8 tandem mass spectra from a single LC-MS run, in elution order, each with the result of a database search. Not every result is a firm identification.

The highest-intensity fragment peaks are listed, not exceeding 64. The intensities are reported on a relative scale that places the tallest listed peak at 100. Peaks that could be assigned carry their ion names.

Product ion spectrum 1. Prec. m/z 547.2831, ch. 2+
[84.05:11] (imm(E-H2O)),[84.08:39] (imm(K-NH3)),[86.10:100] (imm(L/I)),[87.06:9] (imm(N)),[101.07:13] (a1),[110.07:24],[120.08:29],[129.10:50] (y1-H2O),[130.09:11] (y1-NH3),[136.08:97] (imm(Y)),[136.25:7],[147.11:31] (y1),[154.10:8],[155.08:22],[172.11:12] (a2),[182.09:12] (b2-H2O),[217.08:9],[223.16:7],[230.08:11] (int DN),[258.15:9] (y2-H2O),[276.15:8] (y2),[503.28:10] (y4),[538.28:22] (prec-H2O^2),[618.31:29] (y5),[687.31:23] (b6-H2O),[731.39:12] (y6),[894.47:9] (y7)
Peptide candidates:
1. QAYLDNLEK, 98%
Cleavages seen: 6 of 8
Precursor neutral mass: 1092.552 Da

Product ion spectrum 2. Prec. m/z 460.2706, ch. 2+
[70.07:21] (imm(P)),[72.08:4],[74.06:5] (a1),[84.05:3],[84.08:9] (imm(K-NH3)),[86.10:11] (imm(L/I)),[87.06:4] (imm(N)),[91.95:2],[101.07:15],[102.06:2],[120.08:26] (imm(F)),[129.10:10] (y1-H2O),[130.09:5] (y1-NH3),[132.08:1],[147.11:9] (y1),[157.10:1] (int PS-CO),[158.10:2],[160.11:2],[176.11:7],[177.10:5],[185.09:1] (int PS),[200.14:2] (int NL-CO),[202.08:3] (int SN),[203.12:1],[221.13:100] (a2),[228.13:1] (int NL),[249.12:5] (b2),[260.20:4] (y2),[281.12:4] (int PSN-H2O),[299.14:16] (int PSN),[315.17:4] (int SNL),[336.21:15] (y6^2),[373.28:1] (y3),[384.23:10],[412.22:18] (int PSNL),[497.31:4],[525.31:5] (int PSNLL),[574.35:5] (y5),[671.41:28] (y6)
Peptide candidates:
1. TFPSNLLK, 85%
Cleavages seen: 5 of 7
Precursor neutral mass: 918.527 Da

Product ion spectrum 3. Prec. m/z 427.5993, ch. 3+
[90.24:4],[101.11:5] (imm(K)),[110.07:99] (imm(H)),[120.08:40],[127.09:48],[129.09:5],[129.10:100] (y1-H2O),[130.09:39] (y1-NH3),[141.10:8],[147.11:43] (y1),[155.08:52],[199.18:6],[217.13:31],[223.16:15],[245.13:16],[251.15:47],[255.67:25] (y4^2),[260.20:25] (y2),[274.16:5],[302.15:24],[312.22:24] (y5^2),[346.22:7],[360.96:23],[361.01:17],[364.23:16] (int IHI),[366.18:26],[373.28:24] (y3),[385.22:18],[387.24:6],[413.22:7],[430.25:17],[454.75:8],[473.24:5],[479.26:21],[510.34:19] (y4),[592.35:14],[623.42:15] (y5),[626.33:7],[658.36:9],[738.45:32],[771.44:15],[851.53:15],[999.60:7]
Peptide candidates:
1. IKRMEIHIIK, 80%
Precursor neutral mass: 1279.776 Da

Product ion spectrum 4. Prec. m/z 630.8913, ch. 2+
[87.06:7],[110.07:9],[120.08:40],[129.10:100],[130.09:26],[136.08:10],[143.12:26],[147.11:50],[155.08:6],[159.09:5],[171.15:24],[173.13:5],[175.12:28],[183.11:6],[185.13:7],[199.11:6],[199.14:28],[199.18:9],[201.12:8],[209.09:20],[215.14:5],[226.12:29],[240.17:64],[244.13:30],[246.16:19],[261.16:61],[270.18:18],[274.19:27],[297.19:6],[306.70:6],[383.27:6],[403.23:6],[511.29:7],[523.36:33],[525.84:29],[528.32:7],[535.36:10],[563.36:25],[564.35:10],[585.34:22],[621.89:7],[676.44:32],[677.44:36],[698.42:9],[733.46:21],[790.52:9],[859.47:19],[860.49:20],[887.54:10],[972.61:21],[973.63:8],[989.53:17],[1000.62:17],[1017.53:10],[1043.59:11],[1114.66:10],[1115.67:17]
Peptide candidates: no reliable match
Precursor neutral mass: 1259.768 Da

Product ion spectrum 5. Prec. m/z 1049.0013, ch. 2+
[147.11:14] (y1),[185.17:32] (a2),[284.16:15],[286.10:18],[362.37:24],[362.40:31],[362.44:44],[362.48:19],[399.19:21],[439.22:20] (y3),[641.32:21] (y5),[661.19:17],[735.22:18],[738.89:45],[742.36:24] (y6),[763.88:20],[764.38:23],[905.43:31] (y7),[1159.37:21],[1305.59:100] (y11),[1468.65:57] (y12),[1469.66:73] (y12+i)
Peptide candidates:
1. LVDSTLYGDEVYTTTYEK, 90%
Cleavages seen: 7 of 17
Precursor neutral mass: 2095.988 Da

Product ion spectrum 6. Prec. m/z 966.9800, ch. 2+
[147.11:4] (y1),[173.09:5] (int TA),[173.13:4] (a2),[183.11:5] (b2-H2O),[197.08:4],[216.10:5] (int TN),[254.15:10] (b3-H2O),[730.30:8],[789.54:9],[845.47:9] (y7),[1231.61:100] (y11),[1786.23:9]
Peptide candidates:
1. VTATNSQPSSDDLDELLK, 60%
Precursor neutral mass: 1931.945 Da

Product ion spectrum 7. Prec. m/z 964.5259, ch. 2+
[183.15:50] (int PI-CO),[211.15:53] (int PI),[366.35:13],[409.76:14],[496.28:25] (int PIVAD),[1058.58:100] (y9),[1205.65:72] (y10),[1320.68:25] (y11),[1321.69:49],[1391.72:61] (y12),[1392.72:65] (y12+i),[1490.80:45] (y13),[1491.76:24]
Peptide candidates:
1. GVAPIVADFPNQFLINGR, 90%
Cleavages seen: 5 of 17
Precursor neutral mass: 1927.037 Da

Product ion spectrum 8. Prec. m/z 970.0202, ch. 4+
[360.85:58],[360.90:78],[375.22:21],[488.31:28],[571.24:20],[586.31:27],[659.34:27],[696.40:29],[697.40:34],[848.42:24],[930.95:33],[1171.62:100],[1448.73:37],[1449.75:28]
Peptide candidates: unknown
Precursor neutral mass: 3876.052 Da

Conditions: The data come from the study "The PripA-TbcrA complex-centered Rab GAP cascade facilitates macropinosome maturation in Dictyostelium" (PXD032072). Sample organism: Dictyostelium discoideum. The study identifies the PripA-TbcrA complex acting as a Rab GAP cascade during macropinosome maturation in Dictyostelium. Proteins bound to PripA-GFP were pulled down with anti-GFP beads, separated by SDS-PAGE, and each lane was cut into three slices for LC-MS/MS. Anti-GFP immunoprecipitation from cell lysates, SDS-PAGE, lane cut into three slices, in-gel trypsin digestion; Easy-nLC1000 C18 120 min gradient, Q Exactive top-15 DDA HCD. The digesting enzyme was trypsin. Instrument used: Q Exactive. Fragmentation used: HCD.